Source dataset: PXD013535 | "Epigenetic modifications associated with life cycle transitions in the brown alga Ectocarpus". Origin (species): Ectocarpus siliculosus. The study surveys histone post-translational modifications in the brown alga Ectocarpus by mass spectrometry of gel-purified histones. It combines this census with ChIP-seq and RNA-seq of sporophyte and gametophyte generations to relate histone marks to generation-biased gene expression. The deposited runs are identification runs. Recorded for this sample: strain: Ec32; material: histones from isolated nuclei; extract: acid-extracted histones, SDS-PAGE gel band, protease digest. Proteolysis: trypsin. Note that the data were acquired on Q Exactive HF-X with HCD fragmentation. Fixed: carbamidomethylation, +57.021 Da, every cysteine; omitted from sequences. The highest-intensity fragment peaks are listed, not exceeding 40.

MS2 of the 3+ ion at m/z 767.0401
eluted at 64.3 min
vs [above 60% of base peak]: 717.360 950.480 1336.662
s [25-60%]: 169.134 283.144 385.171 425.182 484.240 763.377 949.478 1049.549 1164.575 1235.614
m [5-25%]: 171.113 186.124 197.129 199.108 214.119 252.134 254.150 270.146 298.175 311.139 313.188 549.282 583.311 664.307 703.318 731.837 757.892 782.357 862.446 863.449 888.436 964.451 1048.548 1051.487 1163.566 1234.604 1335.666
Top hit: YFNVVITGPEQSPYEHGSFK, probability 0.90
Mods: none | Chemical formula: C107H151N25O32 | Calculated mass: 2298.0957 Da | Error: +1.2 ppm | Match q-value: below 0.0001 | Protein: E2 ubiquitin-conjugating enzyme (Esi_0007_0052, D8LS01) | Location: 36-55 | Species: Ectocarpus siliculosus | Observed mass: 2298.098 Da | Residues whose order the peaks leave open: Y1-F2, V5-I6, P9-Q11, P13-K20
Assignments:
mz,ion
283.144,a2
311.139,b2
425.182,b3
703.318,y12²⁺
731.837,y13²⁺
782.357,y14²⁺
888.436,y16²⁺
964.451,y8
1051.487,y9
1335.666,b12
Likely co-fragmented peptide: VPTADVSVVDLTCR [z=2] - b2 197.129, b3 298.175, b5 484.240, y4 549.282, b6 583.311, y5 664.307, y6 763.377, y7 862.446, y8 949.478, y9 1048.548, y10 1163.566, y11 1234.604